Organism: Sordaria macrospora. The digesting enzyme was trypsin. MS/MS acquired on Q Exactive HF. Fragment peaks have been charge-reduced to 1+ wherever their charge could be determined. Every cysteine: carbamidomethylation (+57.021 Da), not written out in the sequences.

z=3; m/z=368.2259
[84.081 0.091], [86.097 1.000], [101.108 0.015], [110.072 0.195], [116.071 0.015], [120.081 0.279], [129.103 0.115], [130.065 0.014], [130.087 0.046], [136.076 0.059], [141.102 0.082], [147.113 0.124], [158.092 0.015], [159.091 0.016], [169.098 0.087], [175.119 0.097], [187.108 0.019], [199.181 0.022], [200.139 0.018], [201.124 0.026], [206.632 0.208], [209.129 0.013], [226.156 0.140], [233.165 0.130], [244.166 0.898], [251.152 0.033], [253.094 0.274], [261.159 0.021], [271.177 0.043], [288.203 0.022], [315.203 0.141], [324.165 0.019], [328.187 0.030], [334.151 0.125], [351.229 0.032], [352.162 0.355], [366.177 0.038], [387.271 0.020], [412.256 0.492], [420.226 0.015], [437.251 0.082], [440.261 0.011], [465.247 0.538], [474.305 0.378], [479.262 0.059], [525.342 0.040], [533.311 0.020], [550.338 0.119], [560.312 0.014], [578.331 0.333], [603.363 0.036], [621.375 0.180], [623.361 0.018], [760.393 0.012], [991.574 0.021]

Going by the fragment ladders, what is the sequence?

From precursor m/z 368.2259 and charge 3+, the neutral mass comes to 1101.656 Da.

y series, C-terminal residue first, counted from water plus a proton (19.018):
y1 147.113: +128.095 = K
y2 244.166: +97.053 = P
y3 315.203: +71.037 = A
y4 412.256: +97.053 = P
y5 525.342: +113.086 = L/I
How far from the last y ion to MH+? 577.32 = residues left unassigned

Stepping through the b ions from the N-terminus, beginning from a proton (1.007):
b2 253.094: +252.087 = a gap that could be D + H
b3 352.162: +99.068 = V
b4 465.247: +113.085 = L/I
b5 578.331: +113.084 = L/I

So far the sequence reads [252.087 Da]VLLLPAPK, with masses in place of the unread parts. L is written for L/I.

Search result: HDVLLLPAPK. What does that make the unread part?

Gap 252.087 -> HD (252.086)
Its calculated mass is 1101.655 Da, and the precursor gives 1101.656.

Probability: 99%
Identified fragments:
147.113  y1
244.166  y2
315.203  y3
412.256  y4
206.632  y4(2+)
525.342  y5
253.094  b2
352.162  b3
465.247  b4
578.331  b5
129.103  y1-H2O
130.087  y1-NH3
226.156  y2-H2O
474.305  y9-H2O(2+)
334.151  b3-H2O
324.165  a3
437.251  a4
550.338  a5
141.102  internal-PA-CO
169.098  internal-PA
328.187  internal-DVL
84.081  imm K-NH3
86.097  imm L/I
101.108  imm K
110.072  imm H